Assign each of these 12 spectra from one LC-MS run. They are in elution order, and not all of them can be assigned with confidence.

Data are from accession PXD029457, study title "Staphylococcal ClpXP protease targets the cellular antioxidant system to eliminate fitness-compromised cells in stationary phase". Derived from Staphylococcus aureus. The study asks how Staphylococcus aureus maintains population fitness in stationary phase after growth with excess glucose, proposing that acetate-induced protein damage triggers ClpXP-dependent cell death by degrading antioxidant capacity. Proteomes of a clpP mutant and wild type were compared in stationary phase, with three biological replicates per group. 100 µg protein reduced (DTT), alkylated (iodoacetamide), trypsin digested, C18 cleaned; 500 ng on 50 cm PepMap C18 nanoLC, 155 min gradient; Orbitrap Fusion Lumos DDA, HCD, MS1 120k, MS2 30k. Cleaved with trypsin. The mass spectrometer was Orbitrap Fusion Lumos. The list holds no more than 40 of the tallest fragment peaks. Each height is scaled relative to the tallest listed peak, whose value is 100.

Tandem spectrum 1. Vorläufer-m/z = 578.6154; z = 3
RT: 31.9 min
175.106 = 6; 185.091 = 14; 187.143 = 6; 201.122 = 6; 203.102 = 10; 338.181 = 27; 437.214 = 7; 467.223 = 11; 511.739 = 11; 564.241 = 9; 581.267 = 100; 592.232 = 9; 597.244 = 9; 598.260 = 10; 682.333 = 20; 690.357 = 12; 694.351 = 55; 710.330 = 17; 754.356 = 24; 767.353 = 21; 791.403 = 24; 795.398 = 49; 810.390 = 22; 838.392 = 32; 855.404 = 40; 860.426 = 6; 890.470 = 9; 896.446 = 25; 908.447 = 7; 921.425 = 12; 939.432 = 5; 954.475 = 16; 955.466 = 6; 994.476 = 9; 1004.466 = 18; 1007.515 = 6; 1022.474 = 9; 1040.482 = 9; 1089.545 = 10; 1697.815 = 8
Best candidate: GELHC[+57.0215]IGATTLNEYR (high, 99%)
Modifications: carbamidomethylation on C5 | Bond coverage: 10 of 14 | Protein: Chaperone protein ClpB (clpB, Q99VB5) | Organism: Staphylococcus aureus
Assignments: {"y2": 338.181, "y3": 467.223, "y4": 581.267, "y5": 694.351, "y6": 795.398, "y7": 896.446, "b4": 437.214, "b5": 597.244, "b6": 710.330, "b7": 767.353, "b8": 838.392, "b9": 939.432, "b10": 1040.482, "y4-NH3": 564.241, "b9-H2O": 921.425, "b10-H2O": 1022.474, "b10-H2O++": 511.739, "a6": 682.333, "a8": 810.390, "internal-TT-CO": 175.106, "internal-TT-H2O": 185.091, "internal-TT": 203.102}

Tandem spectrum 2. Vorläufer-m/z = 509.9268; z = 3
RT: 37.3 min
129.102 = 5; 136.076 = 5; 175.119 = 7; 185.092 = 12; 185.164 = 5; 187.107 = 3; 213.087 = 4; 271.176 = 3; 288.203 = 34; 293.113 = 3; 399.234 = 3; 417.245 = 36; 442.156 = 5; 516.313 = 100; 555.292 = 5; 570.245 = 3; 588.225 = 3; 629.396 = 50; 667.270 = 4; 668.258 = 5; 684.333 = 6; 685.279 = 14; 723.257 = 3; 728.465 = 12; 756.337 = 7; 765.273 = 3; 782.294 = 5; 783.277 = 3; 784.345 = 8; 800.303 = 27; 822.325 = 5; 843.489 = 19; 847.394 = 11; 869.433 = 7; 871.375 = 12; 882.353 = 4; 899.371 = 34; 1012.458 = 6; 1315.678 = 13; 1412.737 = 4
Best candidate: DPNDDKDVIVEIR (high, 98%)
Modifications: none | Bond coverage: 10 of 12 | Protein: Peptide chain release factor 1 (prfA, P66018) | Organism: Staphylococcus aureus
Assignments: {"y1": 175.119, "y2": 288.203, "y3": 417.245, "y4": 516.313, "y5": 629.396, "y6": 728.465, "y7": 843.489, "y11": 1315.678, "y12": 1412.737, "b2": 213.087, "b4": 442.156, "b6": 685.279, "b7": 800.303, "b8": 899.371, "b9": 1012.458, "y2-NH3": 271.176, "y3-H2O": 399.234, "b6-H2O": 667.270, "b7-H2O": 782.294, "b7-NH3": 783.277, "b8-NH3": 882.353, "a2": 185.092, "a8": 871.375}

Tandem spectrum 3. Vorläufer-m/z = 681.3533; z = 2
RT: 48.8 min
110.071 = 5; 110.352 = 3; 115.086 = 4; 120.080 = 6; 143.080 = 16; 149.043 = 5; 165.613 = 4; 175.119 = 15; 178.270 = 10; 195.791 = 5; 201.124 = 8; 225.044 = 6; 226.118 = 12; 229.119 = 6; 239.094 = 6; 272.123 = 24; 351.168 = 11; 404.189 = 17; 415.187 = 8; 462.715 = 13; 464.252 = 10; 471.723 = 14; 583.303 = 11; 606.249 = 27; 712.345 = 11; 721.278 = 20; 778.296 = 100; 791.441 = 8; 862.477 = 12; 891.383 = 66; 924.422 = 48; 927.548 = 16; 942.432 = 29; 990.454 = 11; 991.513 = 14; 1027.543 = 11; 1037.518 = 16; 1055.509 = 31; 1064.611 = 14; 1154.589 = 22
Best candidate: AAEVEADVILM[+15.9949]GK (fairly high, 90%)
Modifications: oxidation on M11 | Bond coverage: 7 of 12 | Protein: Uridylate kinase (pyrH, P65935) | Organism: Staphylococcus aureus
Assignments: {"y3": 351.168, "y4": 464.252, "y7": 791.441, "y8": 862.477, "y9": 991.513, "b2": 143.080, "b3": 272.123, "a2": 115.086}

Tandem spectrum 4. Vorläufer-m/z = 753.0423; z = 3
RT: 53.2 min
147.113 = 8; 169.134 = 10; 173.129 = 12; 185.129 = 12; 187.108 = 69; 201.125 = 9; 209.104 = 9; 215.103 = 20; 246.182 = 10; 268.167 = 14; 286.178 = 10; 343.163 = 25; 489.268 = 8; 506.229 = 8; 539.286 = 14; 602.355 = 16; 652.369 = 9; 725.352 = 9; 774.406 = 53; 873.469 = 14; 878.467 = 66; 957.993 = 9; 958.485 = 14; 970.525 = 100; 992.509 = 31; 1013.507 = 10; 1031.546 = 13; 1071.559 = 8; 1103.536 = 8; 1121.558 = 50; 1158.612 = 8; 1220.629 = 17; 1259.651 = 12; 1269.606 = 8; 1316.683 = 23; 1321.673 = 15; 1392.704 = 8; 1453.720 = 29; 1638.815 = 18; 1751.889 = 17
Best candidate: DVQYLNAHGTSTPVGDLNEVK (high, 99%)
Modifications: none | Bond coverage: 16 of 20
Assignments: {"y1": 147.113, "y2": 246.182, "y4": 489.268, "y5": 602.355, "y7": 774.406, "y8": 873.469, "y9": 970.525, "y10": 1071.559, "y11": 1158.612, "y12": 1259.651, "y13": 1316.683, "y14": 1453.720, "y16": 1638.815, "y17": 1751.889, "y18++": 957.993, "b2": 215.103, "b3": 343.163, "b4": 506.229, "y19-NH3++": 1013.507, "b12-H2O": 1269.606, "a2": 187.108, "internal-AH": 209.104}
Likely co-fragmented peptide: IATVENPELSFASK, 2+, precursor 753.40. Ions: b2 185.129, b3 286.178, y5 539.286, y6 652.369, y8 878.467, y9 992.509, y10 1121.558, y12 1321.673, y13 1392.704

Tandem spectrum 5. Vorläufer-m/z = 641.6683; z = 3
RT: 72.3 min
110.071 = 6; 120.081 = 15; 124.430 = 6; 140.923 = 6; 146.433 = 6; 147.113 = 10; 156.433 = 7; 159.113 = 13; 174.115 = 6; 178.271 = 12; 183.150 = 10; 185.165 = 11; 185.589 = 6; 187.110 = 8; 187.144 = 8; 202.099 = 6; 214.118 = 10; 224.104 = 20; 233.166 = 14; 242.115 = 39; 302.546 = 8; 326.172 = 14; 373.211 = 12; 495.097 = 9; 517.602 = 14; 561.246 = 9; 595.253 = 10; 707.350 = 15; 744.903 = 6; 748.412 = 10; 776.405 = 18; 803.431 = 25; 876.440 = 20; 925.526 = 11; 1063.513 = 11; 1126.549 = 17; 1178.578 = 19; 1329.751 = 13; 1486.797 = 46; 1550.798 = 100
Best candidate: GTTLPIDVHLM[+15.9949]IENPEK (fairly high, 90%)
Modifications: oxidation on M11 | Bond coverage: 4 of 16
Assignments: {"y1": 147.113, "y3++": 187.110, "y9": 1126.549, "b4": 373.211, "b14": 1550.798, "y13-CH4SO": 1486.797, "b3-H2O": 242.115, "internal-PID": 326.172, "imm H": 110.071}

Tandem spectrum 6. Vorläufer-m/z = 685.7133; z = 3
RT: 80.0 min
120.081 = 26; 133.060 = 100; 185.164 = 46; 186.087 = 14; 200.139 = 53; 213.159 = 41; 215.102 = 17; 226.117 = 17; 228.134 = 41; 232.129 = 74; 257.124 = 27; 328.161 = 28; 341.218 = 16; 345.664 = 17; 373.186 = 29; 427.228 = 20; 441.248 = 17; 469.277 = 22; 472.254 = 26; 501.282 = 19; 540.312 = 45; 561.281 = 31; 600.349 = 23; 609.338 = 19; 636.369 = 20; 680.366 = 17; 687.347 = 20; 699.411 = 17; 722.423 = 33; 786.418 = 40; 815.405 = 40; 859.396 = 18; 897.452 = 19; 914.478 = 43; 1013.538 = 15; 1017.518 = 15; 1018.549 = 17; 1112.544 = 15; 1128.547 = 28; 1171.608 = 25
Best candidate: IVANAAISAVQGEKPQFVVN (fairly high, 90%)
Modifications: none | Bond coverage: 5 of 19 | Protein: Putative 2-hydroxyacid dehydrogenase SAV2305 (SAV2305, Q99RW8) | Organism: Staphylococcus aureus
Assignments: {"y1": 133.060, "y2": 232.129, "b2": 213.159, "b5": 469.277, "b6": 540.312, "y2-NH3": 215.102, "b7-NH3": 636.369, "b8-H2O": 722.423, "a2": 185.164, "internal-AN": 186.087, "internal-VQ-CO": 200.139, "internal-PQ": 226.117, "internal-VQ": 228.134, "internal-ANA": 257.124, "internal-ANAA": 328.161, "internal-PQF": 373.186, "internal-PQFV": 472.254, "internal-KPQF": 501.282, "imm F": 120.081}

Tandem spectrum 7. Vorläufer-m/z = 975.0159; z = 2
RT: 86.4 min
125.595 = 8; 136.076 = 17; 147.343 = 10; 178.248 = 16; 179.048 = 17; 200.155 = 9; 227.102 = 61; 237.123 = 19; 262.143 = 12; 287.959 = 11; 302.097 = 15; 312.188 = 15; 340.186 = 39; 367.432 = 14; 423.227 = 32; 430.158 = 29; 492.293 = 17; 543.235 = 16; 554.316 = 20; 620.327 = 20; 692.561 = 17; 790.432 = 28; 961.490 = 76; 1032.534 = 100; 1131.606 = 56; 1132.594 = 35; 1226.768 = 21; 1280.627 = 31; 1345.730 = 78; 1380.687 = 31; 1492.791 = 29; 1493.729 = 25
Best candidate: TYPEITLVAGNVATAEATK (fairly high, 90%)
Modifications: none | Bond coverage: 6 of 18 | Protein: Inosine-5'-monophosphate dehydrogenase (guaB, P65169) | Organism: Staphylococcus aureus
Assignments: {"y6": 620.327, "y8": 790.432, "y10": 961.490, "y11": 1032.534, "y12": 1131.606, "y14": 1345.730, "a2": 237.123, "internal-PE": 227.102, "internal-PEI": 340.186, "internal-PEITL": 554.316, "imm Y": 136.076}

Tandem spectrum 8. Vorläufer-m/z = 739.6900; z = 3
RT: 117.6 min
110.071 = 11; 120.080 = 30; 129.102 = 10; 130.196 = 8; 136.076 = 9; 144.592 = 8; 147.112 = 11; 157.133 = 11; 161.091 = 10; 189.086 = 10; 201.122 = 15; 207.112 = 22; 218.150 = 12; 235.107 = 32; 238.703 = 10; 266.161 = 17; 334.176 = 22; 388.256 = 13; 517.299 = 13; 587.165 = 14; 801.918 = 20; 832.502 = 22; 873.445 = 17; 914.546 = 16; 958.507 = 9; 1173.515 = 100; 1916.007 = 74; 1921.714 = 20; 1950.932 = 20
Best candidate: SFVFGPC[+57.0215]SVESFEQVEAVAK (fairly high, 90%)
Modifications: carbamidomethylation on C7 | Bond coverage: 6 of 19
Assignments: {"y1": 147.112, "y2": 218.150, "y4": 388.256, "y5": 517.299, "b2": 235.107, "b3": 334.176, "y1-H2O": 129.102, "y2-NH3": 201.122, "a2": 207.112, "imm F": 120.080}

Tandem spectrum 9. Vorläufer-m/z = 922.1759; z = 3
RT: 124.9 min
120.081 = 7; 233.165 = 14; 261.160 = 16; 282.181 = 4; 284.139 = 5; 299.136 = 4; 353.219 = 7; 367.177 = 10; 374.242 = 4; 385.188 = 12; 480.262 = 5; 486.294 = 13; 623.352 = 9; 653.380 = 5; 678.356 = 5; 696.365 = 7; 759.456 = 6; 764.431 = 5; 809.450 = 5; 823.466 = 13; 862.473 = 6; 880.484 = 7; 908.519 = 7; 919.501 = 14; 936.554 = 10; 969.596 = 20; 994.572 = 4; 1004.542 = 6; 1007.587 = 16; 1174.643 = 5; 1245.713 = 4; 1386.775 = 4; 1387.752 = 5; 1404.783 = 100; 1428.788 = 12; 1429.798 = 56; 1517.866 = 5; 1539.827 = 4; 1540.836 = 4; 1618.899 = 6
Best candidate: FIIWTTTPWTIPSNVAITVHPELK (fairly high, 90%)
Modifications: none | Bond coverage: 10 of 23
Assignments: {"y4": 486.294, "y5": 623.352, "y7": 823.466, "y8": 936.554, "y9": 1007.587, "y13": 1404.783, "y14": 1517.866, "y15": 1618.899, "b2": 261.160, "b3": 374.242, "y13-H2O": 1386.775, "y13-NH3": 1387.752, "a2": 233.165, "internal-PW": 284.139, "internal-PSN": 299.136, "internal-TPW-H2O": 367.177, "internal-TPW": 385.188, "imm F": 120.081}

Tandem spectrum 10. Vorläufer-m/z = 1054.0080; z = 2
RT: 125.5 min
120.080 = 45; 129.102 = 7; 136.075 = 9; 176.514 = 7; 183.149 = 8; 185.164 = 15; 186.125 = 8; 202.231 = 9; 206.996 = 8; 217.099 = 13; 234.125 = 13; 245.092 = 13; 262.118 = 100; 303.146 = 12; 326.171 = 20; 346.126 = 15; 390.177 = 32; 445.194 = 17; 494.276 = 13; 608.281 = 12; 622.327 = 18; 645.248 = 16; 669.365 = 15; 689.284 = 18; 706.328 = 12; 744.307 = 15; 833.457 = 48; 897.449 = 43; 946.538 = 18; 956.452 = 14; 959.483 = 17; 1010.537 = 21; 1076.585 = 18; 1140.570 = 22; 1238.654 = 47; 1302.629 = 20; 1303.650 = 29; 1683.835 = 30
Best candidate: FNVSEEVYEIFQNTM[+15.9949]LK (fairly high, 90%)
Modifications: oxidation on M15 | Bond coverage: 5 of 16 | Protein: Transketolase (tkt, P66962) | Organism: Staphylococcus aureus
Assignments: {"y5": 622.327, "y7": 897.449, "y8": 1010.537, "y10": 1302.629, "b2": 262.118, "y1-H2O": 129.102, "y8-CH4SO": 946.538, "b2-NH3": 245.092, "b6-NH3": 689.284, "a2": 234.125, "internal-SEE": 346.126, "internal-FQN": 390.177, "internal-VSEE": 445.194, "imm F": 120.080, "imm Y": 136.075}

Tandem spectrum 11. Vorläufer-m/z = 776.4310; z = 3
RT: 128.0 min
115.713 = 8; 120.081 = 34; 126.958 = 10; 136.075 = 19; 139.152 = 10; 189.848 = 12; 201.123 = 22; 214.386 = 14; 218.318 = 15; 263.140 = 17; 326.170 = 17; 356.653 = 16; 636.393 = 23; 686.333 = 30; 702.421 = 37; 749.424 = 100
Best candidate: LSQDEIVPVEIELLPSGTLFK (low, 60%)
Assignments: {"y7": 749.424, "b2": 201.123, "b6": 686.333, "internal-PVE": 326.170, "imm F": 120.081}

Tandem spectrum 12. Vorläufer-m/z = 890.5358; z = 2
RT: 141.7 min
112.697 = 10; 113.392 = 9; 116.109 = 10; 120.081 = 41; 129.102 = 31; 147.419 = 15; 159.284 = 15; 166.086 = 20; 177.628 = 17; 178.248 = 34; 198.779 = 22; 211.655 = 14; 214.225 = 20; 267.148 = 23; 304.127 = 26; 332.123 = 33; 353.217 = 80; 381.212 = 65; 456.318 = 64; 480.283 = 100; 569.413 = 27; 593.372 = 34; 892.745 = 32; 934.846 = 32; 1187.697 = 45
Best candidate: [-17.0265]-QLGVVLFETLQLPVIK (fairly high, 90%)
Modifications: cyclisation to pyroglutamate on the N-terminus | Bond coverage: 5 of 15
Assignments: {"y4": 456.318, "y5": 569.413, "y10": 1187.697, "b4": 381.212, "b5": 480.283, "b6": 593.372, "y1-H2O": 129.102, "a4": 353.217, "imm F": 120.081}